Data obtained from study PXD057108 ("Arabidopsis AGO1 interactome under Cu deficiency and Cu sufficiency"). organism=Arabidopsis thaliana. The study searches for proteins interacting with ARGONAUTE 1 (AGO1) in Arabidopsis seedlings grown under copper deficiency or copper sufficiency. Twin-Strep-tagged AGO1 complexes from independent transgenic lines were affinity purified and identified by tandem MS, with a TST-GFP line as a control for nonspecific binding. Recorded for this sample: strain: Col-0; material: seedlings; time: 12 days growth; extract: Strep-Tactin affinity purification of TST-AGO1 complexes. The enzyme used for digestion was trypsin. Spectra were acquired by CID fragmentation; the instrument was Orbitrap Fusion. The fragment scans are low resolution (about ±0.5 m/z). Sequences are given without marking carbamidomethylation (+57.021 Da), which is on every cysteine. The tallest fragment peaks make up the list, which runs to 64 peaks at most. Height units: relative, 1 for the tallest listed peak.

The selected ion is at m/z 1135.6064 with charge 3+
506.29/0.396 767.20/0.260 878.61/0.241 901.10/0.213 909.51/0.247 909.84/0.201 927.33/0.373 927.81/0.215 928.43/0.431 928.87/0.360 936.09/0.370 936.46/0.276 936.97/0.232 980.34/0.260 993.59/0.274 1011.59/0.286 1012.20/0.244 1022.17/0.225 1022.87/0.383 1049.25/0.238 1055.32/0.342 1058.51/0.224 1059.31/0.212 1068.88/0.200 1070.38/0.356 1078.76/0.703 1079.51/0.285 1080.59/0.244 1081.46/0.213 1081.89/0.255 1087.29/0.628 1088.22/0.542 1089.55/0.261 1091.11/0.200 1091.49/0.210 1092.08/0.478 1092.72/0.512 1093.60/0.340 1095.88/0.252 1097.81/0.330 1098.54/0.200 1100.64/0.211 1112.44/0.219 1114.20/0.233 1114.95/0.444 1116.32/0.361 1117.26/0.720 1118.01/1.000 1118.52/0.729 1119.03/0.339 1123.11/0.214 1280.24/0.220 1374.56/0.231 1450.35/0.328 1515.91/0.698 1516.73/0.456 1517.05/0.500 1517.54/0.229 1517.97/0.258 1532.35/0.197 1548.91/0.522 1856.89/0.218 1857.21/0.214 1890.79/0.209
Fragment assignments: 1078.76 is y10 | 1515.91 is y15 | 1548.91 is b15 | 1516.73 is y15 13C | 928.43 is y19^2 | 506.29 is y4 | 936.09 is b19-H2O^2 | 1097.81 is y33^3 | 993.59 is b20^2 | 909.51 is b18^2 | 1114.20 is b23^2 | 1022.17 is b21^2 | 1100.64 is y22^2
What it could be:
1. IDQAHPVGVTSVSWAPATAPGALVSSGLLDPVYK via the M+1 peak, probability 85%
2. another sequence or form, probability 15%
Bonds covered: 10 of 33
From protein: Protein transport protein SEC13 homolog B (SEC13B, O64740)
Organism: Arabidopsis thaliana
Precursor neutral mass: 3403.797 Da (M+1 peak)